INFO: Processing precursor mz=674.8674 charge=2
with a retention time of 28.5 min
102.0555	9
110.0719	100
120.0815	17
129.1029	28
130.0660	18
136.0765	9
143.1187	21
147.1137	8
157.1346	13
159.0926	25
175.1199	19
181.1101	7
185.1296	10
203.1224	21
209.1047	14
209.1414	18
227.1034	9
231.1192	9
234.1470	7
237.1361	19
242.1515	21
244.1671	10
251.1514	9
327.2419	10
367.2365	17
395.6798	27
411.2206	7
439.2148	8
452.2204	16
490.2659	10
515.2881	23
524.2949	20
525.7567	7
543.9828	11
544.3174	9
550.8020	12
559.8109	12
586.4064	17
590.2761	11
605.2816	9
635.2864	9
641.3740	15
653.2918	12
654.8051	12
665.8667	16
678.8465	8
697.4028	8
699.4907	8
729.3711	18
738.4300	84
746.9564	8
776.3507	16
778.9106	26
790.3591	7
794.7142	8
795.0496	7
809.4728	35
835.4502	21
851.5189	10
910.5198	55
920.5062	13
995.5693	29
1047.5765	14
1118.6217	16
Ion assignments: 175.1199 y1 +R, 809.4728 y7, 910.5198 y8 +T, 1047.5765 y9 +H, 524.2949 y9 2+, 1118.6217 y10 +A, 559.8109 y10 2+, 231.1192 b2 +MV, 439.2148 b4 +AH, 515.2881 y9-H2O 2+, 550.8020 y10-H2O 2+, 203.1224 a2, 411.2206 a4, 665.8667 parent-H2O 2+, 110.0719 imm H, 120.0815 imm F
Putative IDs:
- MVAHTGFLVFAR (90%)
Modified residues: none
Formula: C63H97N17O14S
Precursor mass error: +6.0 ppm
Matched intensity: 35%
Cleavages seen: 5 of 11
Source protein: tRNA (adenine(58)-N(1))-methyltransferase TrmI (C3Y92_07690, A0A4P6HKH0)
Position in protein: 250-261
Precursor neutral mass: 1347.720 Da

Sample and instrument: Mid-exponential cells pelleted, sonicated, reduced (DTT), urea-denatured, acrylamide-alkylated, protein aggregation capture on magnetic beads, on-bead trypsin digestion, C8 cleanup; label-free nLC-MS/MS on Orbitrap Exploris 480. Recorded for this sample: material: cells; genotype: wild type; treatment: electron donor: ethanol; dose: 20 mM; medium: sulfate basal medium with cobalt and vitamin B12; time: mid-exponential phase. Digested with trypsin. Peptides were fragmented with HCD and the spectra were recorded on Orbitrap Exploris 480.